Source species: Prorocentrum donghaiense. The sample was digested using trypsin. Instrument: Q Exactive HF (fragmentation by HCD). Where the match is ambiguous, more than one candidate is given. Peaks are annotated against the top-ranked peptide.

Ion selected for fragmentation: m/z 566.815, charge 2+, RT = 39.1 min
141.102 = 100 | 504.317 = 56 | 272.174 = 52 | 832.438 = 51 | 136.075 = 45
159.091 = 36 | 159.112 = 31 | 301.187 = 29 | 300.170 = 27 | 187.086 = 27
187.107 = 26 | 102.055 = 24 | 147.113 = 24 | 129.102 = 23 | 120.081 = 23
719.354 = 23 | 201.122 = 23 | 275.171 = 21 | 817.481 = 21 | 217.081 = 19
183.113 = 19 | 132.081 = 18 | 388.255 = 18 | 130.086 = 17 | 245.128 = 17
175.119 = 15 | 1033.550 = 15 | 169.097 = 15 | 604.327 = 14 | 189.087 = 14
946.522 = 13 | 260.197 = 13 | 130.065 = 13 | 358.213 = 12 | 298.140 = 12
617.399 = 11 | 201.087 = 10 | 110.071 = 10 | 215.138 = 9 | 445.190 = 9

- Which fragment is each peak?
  [(147.113, "y1 +K"), (260.197, "y2 +L"), (504.317, "y4 +PF"), (617.399, "y5 +L"), (817.481, "y7 +AE"), (946.522, "y8 +E"), (1033.550, "y9 +S"), (187.107, "b2 +VS"), (129.102, "y1-18"), (130.086, "y1-17"), (169.097, "b2-18"), (298.140, "b3-18"), (159.112, "a2"), (358.213, "internal LPF"), (102.055, "E immonium"), (120.081, "F immonium")]

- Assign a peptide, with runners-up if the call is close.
  VSEAELPFLK (near certain, 99%)